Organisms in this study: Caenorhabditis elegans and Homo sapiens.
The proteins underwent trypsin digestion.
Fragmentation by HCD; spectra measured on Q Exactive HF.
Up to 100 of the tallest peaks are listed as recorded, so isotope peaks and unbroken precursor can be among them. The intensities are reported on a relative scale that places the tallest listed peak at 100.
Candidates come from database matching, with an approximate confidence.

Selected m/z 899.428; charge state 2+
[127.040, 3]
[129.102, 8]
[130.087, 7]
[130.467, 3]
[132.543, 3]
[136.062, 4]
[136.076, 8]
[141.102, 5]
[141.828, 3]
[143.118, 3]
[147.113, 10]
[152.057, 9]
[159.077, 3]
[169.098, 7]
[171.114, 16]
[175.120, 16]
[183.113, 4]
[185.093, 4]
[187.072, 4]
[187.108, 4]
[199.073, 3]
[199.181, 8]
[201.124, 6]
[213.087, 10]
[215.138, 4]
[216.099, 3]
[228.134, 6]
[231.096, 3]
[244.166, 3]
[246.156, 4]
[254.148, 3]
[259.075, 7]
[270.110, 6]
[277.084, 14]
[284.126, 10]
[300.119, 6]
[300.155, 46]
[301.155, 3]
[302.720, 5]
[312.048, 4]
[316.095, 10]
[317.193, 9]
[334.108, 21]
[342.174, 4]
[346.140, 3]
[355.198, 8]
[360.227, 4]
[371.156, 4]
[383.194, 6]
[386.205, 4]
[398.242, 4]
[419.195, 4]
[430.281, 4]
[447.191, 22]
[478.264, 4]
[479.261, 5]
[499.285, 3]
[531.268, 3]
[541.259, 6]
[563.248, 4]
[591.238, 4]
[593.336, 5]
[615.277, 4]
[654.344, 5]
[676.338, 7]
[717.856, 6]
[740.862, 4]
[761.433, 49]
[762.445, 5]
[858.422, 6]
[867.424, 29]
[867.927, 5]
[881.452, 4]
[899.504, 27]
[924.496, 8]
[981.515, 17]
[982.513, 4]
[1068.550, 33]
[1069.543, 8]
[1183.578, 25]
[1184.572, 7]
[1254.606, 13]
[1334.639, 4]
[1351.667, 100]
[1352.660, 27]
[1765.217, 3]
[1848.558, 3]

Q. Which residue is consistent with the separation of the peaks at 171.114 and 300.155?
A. That is a gap of 129.041, so it matches glutamate (E) (residue mass 129.043).

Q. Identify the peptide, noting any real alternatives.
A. LGEM[+15.9949]PADSGYPAYLAAR
Est. probability: 0.99
Alternative assignments: nothing close

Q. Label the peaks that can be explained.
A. 136.076 Y immonium | 141.102 int(PA-28) | 143.118 a(2) | 159.077 int(GE-28) | 169.098 int(PA) | 171.114 b(2) | 175.120 y(1) | 187.072 int(GE) | 246.156 y(2) | 259.075 int(EM[+15.9949]-18) | 277.084 int(EM[+15.9949]) | 284.126 int(PAD) | 300.155 b(3) | 301.155 b(3) isotope | 316.095 int(GEM[+15.9949]-18) | 317.193 y(3) | 334.108 int(GEM[+15.9949]) | 371.156 int(PADS) | 383.194 b(4)-64 | 419.195 a(4) | 430.281 y(4) | 447.191 b(4) | 591.238 int(PADSGY) | 593.336 y(5) | 615.277 b(6) | 676.338 y(13)^2 | 761.433 y(7) | 924.496 y(8) | 981.515 y(9) | 982.513 y(9) isotope | 1068.550 y(10) | 1183.578 y(11) | 1184.572 y(11) isotope | 1254.606 y(12) | 1334.639 y(13)-17 | 1351.667 y(13) | 1352.660 y(13) isotope

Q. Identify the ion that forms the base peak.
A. m/z 1351.667 corresponds to y(13), i.e. the last 13 residues (PADSGYPAYLAAR), charge 1+.

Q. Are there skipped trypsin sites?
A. It has none.